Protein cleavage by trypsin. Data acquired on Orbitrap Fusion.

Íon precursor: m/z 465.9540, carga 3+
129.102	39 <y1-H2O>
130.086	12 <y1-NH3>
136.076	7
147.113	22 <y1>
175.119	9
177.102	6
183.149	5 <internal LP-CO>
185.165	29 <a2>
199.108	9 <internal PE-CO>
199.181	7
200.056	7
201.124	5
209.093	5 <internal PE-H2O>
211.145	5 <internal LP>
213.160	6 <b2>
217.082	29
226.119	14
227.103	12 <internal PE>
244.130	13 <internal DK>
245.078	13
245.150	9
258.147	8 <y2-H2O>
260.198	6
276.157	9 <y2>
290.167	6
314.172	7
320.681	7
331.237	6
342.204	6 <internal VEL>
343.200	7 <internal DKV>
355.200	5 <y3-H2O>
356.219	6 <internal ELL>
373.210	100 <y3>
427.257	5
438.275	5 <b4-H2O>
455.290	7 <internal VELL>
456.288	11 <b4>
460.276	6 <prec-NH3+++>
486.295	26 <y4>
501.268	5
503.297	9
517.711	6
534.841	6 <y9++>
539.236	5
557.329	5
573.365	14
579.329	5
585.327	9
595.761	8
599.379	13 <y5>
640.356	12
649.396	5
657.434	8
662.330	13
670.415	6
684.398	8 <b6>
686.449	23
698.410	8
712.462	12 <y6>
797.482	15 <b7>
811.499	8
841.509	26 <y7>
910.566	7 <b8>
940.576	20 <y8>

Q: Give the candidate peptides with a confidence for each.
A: {"VLDKVELLLPEK": 0.99}